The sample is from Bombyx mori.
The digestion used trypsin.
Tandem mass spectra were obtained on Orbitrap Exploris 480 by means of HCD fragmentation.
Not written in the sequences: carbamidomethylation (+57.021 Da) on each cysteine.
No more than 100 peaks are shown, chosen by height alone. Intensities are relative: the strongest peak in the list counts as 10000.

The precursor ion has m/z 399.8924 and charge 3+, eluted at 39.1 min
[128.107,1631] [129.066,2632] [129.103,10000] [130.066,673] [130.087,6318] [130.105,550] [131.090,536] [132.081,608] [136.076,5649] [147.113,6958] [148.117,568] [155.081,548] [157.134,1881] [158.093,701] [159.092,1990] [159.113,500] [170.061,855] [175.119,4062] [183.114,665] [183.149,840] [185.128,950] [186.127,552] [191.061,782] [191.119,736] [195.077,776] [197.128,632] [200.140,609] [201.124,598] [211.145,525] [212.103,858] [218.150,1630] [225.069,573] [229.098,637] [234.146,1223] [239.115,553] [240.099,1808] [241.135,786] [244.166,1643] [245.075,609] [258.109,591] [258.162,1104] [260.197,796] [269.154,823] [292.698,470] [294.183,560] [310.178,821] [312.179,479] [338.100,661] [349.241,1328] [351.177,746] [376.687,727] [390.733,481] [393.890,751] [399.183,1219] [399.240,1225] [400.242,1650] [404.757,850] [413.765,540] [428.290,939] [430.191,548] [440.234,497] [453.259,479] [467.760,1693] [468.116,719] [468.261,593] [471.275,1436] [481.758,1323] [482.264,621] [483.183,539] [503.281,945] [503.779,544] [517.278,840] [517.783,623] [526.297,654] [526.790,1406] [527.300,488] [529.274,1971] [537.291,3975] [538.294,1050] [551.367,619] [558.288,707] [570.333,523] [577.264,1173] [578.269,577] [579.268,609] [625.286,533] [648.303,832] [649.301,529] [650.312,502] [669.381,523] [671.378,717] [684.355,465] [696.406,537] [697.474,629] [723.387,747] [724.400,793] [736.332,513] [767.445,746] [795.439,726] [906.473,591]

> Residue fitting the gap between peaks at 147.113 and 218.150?
Difference 71.037, in line with alanine (A) (residue mass 71.037).

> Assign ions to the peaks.
129.103: y1-H2O
147.113: y1
130.087: y1-NH3
240.099: b2-NH3
218.150: y2
471.275: y8 2+
526.790: y9-NH3 2+
349.241: y6 2+
481.758: b8-H2O 2+
428.290: y4
404.757: y7-H2O 2+
517.278: b9-H2O 2+
393.890: p-H2O 3+
376.687: b6-H2O 2+
526.297: y9-H2O 2+
697.474: y6
517.783: b9-H2O 2+ isotope
482.264: b8-H2O 2+ isotope
200.140: y2-H2O
201.124: y2-NH3
148.117: y1 isotope
239.115: b2-H2O
130.105: y1-H2O isotope
413.765: y7 2+
483.183: b4-H2O
131.090: y1-NH3 isotope
292.698: y5 2+

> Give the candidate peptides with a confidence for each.
QQDELRPLAK [99%]

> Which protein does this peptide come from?
Microtubule-actin cross-linking factor 1 (A0A8R2R6I4), residues 6086 to 6095 (not unique: other genes encoding it, 28).